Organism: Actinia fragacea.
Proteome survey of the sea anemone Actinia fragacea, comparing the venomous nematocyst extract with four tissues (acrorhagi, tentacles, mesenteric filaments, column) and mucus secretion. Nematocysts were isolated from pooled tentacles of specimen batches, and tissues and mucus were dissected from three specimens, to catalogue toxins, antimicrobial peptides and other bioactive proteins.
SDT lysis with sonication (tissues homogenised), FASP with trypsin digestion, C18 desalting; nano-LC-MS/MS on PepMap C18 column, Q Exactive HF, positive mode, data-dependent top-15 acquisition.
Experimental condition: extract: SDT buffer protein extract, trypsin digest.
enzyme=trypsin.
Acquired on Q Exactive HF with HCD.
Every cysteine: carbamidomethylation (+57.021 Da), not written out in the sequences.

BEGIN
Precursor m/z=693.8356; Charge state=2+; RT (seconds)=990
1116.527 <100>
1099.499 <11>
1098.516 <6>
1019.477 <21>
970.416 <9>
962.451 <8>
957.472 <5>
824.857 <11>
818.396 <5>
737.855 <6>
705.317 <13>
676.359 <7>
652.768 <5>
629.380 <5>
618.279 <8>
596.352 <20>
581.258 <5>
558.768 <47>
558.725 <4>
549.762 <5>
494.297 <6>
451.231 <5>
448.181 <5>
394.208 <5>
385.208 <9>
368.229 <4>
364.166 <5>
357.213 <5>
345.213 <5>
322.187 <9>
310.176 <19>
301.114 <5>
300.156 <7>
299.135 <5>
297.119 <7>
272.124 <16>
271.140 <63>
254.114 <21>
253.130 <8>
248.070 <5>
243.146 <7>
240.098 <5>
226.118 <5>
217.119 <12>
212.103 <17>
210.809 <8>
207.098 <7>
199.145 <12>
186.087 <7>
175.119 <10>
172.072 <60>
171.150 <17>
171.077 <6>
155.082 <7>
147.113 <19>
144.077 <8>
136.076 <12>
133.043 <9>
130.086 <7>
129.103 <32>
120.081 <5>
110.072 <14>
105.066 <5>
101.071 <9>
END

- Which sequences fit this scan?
  NGVPGGSLSNQNDK
Estimated probability: 0.99

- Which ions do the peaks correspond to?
  101.071: imm(Q), 129.103: y1-H2O+, 130.086: y1-NH3+, 144.077: a2+, 147.113: y1+, 155.082: int. PG, 172.072: b2+, 212.103: int. PGG, 243.146: a3+, 253.130: b3-H2O+, 254.114: b3-NH3+, 271.140: b3+, 299.135: int. PGGS, 549.762: y11-H2O++, 558.768: y11++, 618.279: y5+, 705.317: y6+, 818.396: y7+, 962.451: y9+, 1019.477: y10+, 1098.516: y11-H2O+, 1099.499: y11-NH3+, 1116.527: y11+

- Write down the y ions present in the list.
  y1, y5, y6, y7, y9, y10 and y11.

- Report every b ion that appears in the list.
  b2 and b3.

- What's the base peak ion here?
  The signal at m/z 1116.527 is annotated y11+: the last 11 residues (PGGSLSNQNDK), charge 1+.

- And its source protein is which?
  Carboxypeptidase Q (LOC116289924, A0A6P8H8F7, Actinia tenebrosa), residues 420 to 433.